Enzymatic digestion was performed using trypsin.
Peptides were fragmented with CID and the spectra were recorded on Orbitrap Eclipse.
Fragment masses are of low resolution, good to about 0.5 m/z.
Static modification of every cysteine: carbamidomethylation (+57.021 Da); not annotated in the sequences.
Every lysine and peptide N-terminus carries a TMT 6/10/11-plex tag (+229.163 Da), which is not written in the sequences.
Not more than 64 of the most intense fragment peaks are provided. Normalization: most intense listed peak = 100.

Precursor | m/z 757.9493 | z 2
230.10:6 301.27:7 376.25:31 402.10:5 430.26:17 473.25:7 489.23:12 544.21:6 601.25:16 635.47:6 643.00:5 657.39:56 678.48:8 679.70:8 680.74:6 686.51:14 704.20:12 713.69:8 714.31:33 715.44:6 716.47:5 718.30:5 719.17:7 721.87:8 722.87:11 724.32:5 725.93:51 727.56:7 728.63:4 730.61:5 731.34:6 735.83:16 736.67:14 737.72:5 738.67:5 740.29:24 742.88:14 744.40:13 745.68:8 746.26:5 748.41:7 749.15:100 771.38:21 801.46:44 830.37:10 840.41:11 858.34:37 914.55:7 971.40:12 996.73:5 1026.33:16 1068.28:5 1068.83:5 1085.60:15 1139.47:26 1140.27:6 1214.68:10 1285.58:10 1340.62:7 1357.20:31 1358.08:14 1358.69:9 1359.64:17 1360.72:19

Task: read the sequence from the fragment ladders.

The 2+ precursor ion, m/z 757.9493, has neutral mass 1513.884 Da.

Here is the y series, read from the C-terminus and starting from water plus a proton (19.018):
y1 376.25: +357.23 = K(+229.16)
y2 489.23: +112.98 = L/I
y4 657.39: +168.16 = a gap that could be A + P
y5 744.40: +87.01 = S
y6 801.46: +57.06 = G
y7 914.55: +113.09 = L/I
y8 971.40: +56.85 = G
y9 1085.60: +114.20 = N
y10 1214.68: +129.08 = E
MH+ minus the last y ion: 300.21 = A with the terminal +229.16

b ladder, starting at 1.007 for a proton, read from the N-terminus:
b1 301.27: +300.26 = A with the terminal +229.16
b2 430.26: +128.99 = E
b3 544.21: +113.95 = N
b4 601.25: +57.04 = G
b5 714.31: +113.06 = L/I
b6 771.38: +57.07 = G
b7 858.34: +86.96 = S
b9 1026.33: +167.99 = a gap that could be A + P
b10 1139.47: +113.14 = L/I
Gap from the last b ion to MH+ - H2O: 357.41 = K(+229.16)

So far the sequence reads AENGLGS<167.99>LK, with masses in place of the unread parts. L stands for leucine or isoleucine, which have the same mass.

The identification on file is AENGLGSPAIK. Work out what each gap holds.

- PA: calculated 168.090, observed 167.99
Total: 1513.887 Da calculated, 1513.884 Da from the precursor.

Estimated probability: 99%
Peak labels: b1 = 301.27, y1 = 376.25, a2 = 402.10, b2 = 430.26, y2 = 489.23, b3 = 544.21, b4 = 601.25, y4 = 657.39, b5 = 714.31, b5 13C = 715.44, y5 = 744.40, p-H2O^2 = 749.15, b6 = 771.38, y6 = 801.46, a7 = 830.37, b7-H2O = 840.41, b7 = 858.34, y7 = 914.55, y8 = 971.40, b9 = 1026.33, y9 = 1085.60, b10 = 1139.47, b10 13C = 1140.27, y10 = 1214.68